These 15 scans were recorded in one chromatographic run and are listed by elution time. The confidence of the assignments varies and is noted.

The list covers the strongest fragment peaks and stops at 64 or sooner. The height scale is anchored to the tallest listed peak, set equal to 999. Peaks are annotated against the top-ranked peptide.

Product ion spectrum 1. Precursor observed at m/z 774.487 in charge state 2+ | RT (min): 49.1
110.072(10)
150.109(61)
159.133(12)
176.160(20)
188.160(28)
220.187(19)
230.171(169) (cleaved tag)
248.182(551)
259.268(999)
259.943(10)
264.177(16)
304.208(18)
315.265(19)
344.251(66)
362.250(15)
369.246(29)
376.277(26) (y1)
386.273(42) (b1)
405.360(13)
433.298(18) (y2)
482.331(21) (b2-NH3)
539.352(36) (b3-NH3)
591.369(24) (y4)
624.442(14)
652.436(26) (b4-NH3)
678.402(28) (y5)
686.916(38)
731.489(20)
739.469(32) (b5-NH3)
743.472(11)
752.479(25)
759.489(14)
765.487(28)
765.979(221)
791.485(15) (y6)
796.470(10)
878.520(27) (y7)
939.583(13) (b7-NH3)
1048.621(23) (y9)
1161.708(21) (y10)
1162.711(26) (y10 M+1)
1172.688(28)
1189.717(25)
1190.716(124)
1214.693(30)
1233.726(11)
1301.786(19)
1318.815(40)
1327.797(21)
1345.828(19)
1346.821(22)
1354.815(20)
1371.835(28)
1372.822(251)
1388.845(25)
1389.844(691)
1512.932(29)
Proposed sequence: [TMT6plex]-RLGISLSGTGK[TMT6plex] at M+1
Estimated confidence: 90%
Not ruled out: n/a

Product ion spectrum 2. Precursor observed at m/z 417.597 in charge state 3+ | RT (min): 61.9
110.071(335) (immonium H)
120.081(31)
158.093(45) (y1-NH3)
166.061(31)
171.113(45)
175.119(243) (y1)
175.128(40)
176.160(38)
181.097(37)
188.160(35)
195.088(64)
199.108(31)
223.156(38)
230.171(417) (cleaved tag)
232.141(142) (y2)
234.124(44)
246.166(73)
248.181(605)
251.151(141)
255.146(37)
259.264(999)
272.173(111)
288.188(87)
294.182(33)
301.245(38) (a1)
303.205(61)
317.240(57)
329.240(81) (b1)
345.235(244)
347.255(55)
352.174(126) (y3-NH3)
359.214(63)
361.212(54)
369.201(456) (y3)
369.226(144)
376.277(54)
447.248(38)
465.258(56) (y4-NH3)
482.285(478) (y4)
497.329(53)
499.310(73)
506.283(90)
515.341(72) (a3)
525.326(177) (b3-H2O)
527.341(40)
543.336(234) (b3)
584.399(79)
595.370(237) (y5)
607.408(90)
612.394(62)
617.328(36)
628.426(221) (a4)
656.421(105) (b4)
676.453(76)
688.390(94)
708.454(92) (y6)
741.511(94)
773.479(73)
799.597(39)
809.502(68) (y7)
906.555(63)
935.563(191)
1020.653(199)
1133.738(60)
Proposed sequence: [TMT6plex]-VP[Oxidation]TLILHGR
Estimated confidence: 30%
Not ruled out: n/a

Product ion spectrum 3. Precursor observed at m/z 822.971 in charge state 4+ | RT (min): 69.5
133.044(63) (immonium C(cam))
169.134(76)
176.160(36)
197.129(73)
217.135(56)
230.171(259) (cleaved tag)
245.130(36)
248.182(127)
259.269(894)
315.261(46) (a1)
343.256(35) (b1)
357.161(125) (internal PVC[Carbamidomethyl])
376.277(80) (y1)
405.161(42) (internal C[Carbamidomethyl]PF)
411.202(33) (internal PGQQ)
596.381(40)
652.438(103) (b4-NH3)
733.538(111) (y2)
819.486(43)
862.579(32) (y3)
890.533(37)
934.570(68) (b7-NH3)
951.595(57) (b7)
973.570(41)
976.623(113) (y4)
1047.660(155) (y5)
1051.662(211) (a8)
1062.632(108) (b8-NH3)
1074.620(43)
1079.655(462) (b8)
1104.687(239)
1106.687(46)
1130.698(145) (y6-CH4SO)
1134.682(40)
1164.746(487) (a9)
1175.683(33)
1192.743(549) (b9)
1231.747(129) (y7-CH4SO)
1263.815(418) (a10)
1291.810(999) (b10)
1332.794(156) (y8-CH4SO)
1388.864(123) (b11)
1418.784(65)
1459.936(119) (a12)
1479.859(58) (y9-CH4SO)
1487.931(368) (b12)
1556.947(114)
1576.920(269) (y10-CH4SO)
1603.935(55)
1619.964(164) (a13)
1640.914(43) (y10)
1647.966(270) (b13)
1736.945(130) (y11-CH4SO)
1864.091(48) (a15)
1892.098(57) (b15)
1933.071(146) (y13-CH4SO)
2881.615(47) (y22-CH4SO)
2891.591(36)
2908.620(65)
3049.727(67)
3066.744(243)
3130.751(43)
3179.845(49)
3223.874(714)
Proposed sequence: [TMT6plex]-IGIRPGQQIVPVC[Carbamidomethyl]PFTTM[Oxidation]ANEK[TMT6plex]K[TMT6plex] at M+1
Estimated confidence: 95%
Not ruled out: n/a

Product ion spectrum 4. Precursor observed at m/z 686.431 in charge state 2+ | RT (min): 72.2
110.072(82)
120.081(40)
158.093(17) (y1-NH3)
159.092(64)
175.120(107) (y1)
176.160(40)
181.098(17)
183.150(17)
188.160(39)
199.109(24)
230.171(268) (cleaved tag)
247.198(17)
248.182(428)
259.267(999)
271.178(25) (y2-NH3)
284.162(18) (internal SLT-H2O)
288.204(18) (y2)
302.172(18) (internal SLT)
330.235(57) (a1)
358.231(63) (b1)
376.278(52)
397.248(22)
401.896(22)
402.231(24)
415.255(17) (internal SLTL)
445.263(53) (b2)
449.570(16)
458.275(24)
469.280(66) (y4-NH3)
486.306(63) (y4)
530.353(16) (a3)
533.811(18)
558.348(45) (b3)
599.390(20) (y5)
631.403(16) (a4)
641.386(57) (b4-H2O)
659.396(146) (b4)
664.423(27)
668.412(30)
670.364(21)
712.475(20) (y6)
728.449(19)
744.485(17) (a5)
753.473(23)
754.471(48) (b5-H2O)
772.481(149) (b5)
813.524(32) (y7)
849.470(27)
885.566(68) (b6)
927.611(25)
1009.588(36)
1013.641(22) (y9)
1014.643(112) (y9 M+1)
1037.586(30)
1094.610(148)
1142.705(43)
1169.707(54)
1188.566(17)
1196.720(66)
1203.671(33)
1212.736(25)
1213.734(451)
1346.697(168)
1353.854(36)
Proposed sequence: [TMT6plex]-QSLTLIPTLR at M+1
Estimated confidence: 99%
Not ruled out: n/a

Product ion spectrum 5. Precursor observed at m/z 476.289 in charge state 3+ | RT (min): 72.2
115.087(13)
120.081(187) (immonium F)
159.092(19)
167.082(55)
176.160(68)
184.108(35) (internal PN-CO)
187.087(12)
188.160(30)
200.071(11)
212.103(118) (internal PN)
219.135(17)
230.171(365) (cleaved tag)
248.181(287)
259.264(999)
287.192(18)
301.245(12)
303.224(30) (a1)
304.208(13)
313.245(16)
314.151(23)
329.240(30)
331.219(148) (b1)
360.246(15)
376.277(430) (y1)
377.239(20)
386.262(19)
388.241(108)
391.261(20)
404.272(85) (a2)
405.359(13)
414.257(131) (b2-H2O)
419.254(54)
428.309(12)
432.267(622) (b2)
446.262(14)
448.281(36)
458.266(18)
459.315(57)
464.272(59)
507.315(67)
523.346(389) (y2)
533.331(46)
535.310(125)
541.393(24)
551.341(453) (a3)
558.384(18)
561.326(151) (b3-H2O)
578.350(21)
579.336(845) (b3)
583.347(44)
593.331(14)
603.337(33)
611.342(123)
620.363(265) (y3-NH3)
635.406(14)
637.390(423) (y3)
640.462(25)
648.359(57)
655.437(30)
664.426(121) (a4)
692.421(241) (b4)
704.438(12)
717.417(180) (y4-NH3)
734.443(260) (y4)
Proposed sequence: [TMT6plex]-TTFLPNFK[TMT6plex] at M+1
Estimated confidence: 99%
Not ruled out: n/a

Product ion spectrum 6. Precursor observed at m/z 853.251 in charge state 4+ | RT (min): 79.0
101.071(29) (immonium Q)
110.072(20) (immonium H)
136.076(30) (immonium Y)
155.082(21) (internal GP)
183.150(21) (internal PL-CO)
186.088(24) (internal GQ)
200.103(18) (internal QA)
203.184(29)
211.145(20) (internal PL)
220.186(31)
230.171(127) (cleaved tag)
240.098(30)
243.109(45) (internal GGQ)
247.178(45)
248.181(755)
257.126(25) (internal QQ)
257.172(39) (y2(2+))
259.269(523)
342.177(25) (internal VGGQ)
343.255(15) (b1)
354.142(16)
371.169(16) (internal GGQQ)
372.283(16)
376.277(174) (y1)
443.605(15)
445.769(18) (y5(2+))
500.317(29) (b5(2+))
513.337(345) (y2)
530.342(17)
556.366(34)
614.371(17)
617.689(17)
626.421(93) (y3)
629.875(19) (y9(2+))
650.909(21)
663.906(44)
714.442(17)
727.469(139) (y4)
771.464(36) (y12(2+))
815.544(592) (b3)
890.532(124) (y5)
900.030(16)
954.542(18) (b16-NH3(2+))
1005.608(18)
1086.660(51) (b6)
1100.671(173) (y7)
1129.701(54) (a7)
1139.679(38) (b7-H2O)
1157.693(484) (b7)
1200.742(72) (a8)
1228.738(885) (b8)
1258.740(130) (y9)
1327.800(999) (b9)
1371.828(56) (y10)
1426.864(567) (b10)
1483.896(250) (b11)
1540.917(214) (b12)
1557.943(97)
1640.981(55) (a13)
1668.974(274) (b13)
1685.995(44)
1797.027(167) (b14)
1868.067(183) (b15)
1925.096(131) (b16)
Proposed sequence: [TMT6plex]-LK[TMT6plex]DPSSAAVVGGQQAGLLTGPLYTIHK[TMT6plex] at M+1
Estimated confidence: 99%
Not ruled out: n/a

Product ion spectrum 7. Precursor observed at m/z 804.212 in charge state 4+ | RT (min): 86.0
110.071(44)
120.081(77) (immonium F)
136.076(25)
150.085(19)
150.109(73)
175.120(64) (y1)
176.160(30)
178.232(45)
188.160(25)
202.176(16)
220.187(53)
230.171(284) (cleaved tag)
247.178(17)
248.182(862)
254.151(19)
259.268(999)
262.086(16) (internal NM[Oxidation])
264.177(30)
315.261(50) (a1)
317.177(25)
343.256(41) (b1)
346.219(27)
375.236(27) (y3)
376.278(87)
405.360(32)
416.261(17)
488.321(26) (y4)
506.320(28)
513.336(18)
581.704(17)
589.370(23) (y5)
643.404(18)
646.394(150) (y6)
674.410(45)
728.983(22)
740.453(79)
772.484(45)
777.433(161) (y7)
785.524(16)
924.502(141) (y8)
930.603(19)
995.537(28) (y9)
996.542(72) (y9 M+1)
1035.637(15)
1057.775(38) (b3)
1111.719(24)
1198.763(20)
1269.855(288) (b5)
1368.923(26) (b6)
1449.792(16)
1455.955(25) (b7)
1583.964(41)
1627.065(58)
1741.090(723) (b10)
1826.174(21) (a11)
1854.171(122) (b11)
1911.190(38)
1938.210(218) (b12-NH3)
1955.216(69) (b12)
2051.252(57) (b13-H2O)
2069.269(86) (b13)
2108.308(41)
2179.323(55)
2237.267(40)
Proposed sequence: [TMT6plex]-LK[TMT6plex]K[TMT6plex]PDVSLGDITNM[Oxidation]AFMGTIVTR at M+3
Estimated confidence: 95%
Not ruled out: n/a

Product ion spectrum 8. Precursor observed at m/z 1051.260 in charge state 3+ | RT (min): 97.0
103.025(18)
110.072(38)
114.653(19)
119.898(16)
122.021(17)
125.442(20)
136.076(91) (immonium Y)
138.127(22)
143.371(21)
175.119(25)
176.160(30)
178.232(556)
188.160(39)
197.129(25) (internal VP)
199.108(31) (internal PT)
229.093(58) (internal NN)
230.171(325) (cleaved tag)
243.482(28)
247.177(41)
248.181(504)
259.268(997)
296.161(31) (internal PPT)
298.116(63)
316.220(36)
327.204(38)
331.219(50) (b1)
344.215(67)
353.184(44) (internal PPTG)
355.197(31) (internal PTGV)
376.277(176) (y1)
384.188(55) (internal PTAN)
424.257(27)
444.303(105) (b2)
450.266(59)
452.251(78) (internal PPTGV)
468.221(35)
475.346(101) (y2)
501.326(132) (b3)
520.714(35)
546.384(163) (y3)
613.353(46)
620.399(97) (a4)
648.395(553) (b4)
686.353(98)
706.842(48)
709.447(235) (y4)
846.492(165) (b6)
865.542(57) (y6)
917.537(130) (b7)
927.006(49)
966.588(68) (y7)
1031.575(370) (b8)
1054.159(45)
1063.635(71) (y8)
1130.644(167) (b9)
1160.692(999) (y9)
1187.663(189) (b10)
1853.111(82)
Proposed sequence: [TMT6plex]-TIGFPTANVGLNNSYIVPPTGVYAVK[TMT6plex] at M+1
Estimated confidence: 95%
Not ruled out: n/a

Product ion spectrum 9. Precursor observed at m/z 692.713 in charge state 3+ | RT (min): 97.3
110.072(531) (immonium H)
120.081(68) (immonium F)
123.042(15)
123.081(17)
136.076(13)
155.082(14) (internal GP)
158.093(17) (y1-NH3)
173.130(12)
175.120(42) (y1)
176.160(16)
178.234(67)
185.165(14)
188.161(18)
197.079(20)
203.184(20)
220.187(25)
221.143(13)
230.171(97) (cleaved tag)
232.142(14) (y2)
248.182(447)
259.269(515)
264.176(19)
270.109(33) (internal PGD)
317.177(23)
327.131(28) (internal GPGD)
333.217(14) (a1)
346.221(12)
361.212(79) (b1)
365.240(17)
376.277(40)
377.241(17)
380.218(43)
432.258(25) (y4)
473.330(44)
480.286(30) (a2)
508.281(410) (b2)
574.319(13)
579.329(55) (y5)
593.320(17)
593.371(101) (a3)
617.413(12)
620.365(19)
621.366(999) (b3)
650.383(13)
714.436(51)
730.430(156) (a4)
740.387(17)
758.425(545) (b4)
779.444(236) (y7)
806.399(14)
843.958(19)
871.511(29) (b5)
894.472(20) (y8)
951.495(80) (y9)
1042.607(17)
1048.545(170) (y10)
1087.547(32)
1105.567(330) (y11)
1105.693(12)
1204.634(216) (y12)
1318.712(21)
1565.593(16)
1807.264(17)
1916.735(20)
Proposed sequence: [TMT6plex]-MFIHIVGPGDSLFSIGR at M+1
Estimated confidence: 99%
Not ruled out: n/a

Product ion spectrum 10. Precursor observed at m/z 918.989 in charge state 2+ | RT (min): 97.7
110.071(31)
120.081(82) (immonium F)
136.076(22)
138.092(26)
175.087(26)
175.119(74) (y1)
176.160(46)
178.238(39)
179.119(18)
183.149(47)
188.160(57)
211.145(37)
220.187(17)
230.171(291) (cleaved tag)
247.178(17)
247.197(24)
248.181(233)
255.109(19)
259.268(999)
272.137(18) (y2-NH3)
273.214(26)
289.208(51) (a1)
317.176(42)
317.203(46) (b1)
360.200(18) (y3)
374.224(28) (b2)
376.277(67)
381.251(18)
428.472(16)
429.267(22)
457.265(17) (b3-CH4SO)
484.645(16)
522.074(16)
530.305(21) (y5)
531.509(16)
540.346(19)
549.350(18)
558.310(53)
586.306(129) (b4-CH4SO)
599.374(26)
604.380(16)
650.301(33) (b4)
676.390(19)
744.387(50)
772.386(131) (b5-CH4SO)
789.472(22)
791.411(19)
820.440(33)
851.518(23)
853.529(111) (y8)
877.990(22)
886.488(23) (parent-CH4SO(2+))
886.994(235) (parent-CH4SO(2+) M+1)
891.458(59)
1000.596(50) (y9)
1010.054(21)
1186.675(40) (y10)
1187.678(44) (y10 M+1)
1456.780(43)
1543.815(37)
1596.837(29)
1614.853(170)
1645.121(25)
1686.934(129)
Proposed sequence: [TMT6plex]-SGM[Oxidation]EWFPLLGLANR at M+1
Estimated confidence: 90%
Not ruled out: n/a

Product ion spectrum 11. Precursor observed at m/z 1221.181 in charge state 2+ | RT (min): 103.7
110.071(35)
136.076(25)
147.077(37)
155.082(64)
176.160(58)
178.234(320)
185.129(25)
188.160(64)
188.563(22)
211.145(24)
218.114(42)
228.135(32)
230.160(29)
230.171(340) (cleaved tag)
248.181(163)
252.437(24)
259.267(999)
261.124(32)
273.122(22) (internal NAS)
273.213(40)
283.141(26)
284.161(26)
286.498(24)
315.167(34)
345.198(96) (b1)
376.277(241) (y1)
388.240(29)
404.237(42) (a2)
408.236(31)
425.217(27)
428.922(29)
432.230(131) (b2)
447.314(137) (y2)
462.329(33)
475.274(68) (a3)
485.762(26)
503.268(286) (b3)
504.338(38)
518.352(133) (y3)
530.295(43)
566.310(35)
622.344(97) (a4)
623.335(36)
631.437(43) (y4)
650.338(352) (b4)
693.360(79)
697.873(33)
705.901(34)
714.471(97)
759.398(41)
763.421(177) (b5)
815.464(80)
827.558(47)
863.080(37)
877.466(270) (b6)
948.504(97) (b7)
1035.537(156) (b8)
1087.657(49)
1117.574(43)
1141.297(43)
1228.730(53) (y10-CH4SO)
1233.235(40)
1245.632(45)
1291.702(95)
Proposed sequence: [TMT6plex]-DSAFLNASLAAM[Oxidation]QLMIAAK[TMT6plex] at M+1
Estimated confidence: 60%
Not ruled out: [TMT6plex]-DSAFLNASLAAMQLM[Oxidation]IAAK[TMT6plex] at M+1 (30%)
The peaks do not settle the modification site.

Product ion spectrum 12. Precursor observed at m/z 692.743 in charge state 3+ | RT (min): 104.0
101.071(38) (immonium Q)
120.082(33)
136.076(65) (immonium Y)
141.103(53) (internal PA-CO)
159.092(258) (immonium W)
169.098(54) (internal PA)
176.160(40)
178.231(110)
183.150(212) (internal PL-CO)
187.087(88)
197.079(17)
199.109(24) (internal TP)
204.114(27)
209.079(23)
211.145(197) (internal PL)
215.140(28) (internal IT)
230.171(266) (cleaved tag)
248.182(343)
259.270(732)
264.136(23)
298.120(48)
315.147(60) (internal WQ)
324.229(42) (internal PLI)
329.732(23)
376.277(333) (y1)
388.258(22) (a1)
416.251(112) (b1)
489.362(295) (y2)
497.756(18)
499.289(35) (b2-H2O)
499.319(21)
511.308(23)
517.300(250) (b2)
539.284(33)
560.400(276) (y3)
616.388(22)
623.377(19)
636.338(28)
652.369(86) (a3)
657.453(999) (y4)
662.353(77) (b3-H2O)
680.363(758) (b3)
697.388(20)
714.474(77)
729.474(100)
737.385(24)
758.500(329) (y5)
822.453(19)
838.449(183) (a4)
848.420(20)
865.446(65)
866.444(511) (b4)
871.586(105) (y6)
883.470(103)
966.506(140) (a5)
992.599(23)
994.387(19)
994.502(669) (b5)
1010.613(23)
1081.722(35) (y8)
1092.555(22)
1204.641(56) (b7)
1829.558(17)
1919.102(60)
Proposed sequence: [TMT6plex]-WTYWQPLITPALK[TMT6plex] at M+1
Estimated confidence: 99%
Not ruled out: n/a

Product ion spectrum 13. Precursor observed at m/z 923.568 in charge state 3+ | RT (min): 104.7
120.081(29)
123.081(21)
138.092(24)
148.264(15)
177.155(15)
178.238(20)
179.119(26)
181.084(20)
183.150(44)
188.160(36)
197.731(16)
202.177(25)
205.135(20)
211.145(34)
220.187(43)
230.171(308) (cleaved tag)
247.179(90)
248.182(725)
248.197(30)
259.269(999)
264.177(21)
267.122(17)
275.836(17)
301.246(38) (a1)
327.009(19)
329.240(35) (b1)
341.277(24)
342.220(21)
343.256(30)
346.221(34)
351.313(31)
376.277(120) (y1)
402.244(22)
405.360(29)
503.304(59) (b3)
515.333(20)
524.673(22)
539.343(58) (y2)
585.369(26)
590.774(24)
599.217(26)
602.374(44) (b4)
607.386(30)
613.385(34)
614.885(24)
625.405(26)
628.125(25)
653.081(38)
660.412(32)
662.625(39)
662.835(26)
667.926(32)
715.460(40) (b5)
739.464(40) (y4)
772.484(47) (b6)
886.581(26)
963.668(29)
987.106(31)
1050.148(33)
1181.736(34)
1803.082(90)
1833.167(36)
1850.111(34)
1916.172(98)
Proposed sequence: [TMT6plex]-VSSVLGLTISK[TMT6plex]EELISIYK[TMT6plex] at M+2
Estimated confidence: 90%
Not ruled out: n/a

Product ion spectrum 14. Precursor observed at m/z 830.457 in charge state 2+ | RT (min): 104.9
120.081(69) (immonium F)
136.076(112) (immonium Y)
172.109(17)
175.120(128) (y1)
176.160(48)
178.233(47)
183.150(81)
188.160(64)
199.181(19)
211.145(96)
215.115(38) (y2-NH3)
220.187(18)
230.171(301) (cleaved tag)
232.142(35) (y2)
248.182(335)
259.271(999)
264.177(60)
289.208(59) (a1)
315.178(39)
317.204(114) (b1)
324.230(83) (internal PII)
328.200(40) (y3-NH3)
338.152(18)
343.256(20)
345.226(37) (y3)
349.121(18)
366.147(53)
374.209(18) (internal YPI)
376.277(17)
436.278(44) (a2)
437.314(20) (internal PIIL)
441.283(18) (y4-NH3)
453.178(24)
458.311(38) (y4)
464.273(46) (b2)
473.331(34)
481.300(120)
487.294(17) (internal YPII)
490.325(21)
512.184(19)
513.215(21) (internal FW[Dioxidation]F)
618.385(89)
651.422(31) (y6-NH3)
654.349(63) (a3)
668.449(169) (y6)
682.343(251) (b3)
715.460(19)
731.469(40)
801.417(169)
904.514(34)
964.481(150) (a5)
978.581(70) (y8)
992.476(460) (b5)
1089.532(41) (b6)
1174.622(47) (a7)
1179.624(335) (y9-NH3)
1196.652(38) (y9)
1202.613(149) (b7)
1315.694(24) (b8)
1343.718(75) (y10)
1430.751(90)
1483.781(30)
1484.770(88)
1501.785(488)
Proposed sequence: [TMT6plex]-SFW[Dioxidation]FYPIILGR
Estimated confidence: 90%
Not ruled out: n/a

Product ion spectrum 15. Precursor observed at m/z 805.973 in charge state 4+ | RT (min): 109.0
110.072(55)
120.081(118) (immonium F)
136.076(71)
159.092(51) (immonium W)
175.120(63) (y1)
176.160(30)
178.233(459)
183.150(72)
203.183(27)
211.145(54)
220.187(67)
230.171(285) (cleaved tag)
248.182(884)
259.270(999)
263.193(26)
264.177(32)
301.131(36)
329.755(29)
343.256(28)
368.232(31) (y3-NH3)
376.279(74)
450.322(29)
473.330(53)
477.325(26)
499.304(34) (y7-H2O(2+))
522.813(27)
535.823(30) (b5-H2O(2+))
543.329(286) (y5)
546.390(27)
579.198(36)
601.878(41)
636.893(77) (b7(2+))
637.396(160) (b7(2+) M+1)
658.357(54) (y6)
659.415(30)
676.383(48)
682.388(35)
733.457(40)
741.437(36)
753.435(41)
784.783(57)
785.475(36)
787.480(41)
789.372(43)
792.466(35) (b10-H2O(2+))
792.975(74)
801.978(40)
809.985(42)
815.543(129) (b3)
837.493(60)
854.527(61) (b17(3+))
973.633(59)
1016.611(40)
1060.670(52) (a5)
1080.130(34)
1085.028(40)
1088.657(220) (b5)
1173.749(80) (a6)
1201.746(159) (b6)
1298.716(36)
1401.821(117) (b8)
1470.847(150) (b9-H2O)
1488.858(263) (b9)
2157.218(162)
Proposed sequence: [TMT6plex]-K[TMT6plex]VEWSLAESLAFASILK[TMT6plex]DGTPIR at M+2
Estimated confidence: 90%
Not ruled out: n/a

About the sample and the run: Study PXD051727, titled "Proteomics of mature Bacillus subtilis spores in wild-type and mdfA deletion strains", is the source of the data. The sample comes from Bacillus subtilis PY79. Sample conditions: strain: PY79; material: mature spores; extract: high pH reversed-phase peptide fraction; fraction: 8. The protease here was trypsin. The data come from Orbitrap Fusion.